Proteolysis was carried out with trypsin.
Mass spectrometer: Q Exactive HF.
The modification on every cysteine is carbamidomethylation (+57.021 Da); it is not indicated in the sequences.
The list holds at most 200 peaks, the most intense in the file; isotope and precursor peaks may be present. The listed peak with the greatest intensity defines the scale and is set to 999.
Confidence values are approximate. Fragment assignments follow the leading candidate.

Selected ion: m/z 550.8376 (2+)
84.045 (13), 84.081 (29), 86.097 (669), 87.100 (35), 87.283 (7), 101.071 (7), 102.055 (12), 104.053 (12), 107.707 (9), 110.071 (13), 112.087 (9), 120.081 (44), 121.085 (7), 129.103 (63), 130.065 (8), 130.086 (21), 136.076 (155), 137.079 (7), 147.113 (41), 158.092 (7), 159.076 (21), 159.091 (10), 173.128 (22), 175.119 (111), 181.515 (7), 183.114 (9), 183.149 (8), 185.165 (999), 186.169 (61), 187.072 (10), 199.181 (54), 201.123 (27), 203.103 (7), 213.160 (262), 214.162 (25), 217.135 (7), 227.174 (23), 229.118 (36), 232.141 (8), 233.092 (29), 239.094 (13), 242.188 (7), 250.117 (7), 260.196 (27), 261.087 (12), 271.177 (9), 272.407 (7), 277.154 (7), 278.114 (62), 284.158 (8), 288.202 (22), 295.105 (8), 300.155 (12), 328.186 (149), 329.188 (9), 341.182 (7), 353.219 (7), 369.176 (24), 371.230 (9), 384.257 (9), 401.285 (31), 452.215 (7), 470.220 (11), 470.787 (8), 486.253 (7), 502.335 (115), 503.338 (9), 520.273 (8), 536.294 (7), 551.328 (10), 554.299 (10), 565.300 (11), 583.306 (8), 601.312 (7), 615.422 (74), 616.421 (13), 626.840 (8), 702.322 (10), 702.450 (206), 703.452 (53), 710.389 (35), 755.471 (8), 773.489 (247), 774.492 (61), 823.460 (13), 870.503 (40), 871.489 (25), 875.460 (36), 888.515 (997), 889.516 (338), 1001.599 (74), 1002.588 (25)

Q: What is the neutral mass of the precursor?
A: Neutral mass = 2 × (m/z − 1.00728) = 1099.661 Da.

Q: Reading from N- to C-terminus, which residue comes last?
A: R, arginine.

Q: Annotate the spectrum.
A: 86.10 is imm(L/I), 87.10 is imm(L/I) isotope, 112.09 is imm(R-NH3), 158.09 is y1-NH3, 159.08 is internal AS, 173.13 is internal SL-CO, 175.12 is y1, 183.11 is internal SL-H2O, 185.17 is a2, 186.17 is a2 isotope, 187.07 is internal DA, 199.18 is internal LI-CO, 201.12 is internal SL, 213.16 is b2, 214.16 is b2 isotope, 227.17 is internal LI, 229.12 is internal ID, 271.18 is y2-NH3, 288.20 is y2, 300.16 is internal IDA, 328.19 is b3, 329.19 is b3 isotope, 384.26 is y3-NH3, 401.29 is y3, 486.25 is b5, 502.34 is y4, 503.34 is y4 isotope, 615.42 is y5, 616.42 is y5 isotope, 702.45 is y6, 703.45 is y6 isotope, 755.47 is y7-H2O, 773.49 is y7, 774.49 is y7 isotope, 870.50 is y8-H2O, 871.49 is y8-NH3, 888.52 is y8, 889.52 is y8 isotope, 1001.60 is y9

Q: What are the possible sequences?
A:
1. VIDASLTLIR	0.99

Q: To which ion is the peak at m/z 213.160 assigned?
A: Identity of m/z 213.160: b2 - the first 2 residues (VI), charge 1+.

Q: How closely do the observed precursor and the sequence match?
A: From the calculated m/z, 550.8373, an error of +0.5 ppm follows.

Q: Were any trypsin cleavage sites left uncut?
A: No missed sites.